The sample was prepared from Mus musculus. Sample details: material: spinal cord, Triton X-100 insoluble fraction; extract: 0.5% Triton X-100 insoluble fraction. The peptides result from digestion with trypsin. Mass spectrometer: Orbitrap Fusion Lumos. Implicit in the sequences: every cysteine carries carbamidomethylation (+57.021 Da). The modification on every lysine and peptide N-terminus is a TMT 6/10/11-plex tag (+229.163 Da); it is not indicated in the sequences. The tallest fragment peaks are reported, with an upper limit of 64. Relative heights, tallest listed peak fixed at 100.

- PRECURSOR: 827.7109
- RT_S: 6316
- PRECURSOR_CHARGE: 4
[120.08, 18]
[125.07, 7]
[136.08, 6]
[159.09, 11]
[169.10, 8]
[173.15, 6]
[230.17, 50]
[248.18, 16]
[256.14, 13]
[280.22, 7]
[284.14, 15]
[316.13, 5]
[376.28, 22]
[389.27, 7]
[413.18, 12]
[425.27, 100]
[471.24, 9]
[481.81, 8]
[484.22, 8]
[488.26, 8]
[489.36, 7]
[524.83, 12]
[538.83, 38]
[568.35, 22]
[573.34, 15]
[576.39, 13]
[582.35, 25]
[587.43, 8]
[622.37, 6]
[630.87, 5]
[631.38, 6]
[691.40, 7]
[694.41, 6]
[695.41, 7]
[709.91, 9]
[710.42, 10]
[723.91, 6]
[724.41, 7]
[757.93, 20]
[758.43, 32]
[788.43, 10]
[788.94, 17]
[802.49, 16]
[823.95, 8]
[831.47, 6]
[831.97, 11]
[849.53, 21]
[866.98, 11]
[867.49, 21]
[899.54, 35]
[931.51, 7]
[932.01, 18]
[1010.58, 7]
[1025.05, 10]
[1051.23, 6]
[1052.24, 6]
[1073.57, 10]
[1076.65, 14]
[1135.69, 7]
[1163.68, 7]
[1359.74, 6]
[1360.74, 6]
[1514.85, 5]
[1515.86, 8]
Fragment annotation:
376.28  y1
489.36  y2
576.39  y3
802.49  y5
899.54  y6
1514.85  y11
757.93  y11++
831.47  y12++
866.98  y13++
931.51  y14++
587.43  b1
849.53  b3
425.27  b3++
481.81  b4++
1076.65  b5
538.83  b5++
1163.68  b6
582.35  b6++
630.87  b7++
723.91  b8++
788.43  b9++
823.95  b10++
1010.58  y7-NH3
573.34  b6-H2O++
1135.69  a6
169.10  internal PA
256.14  internal PW-CO
284.14  internal PW
316.13  internal WE
413.18  internal PWE
484.22  internal PWEA
488.26  internal PAYR
120.08  F immonium
136.08  Y immonium
159.09  W immonium
230.17  tag ion
631.38  b7++ iso1
724.41  b8++ iso1
758.43  y11++ iso1
788.94  b9++ iso1
831.97  y12++ iso1
867.49  y13++ iso1
1515.86  y11 iso1
ID: KFDLNSPWEAFPAYRQPPESLK
Confidence: confident
Modifications: only the fixed ones; Error: +4.1 ppm; Explained intensity: 78%; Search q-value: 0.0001; From protein: NADH dehydrogenase [ubiquinone] iron-sulfur protein 3, mitochondrial (Ndufs3, Q9DCT2); Position in protein: 231-252; Organism: Mus musculus; Order taken from the database: F2-D3, P12-Q16, P18-E19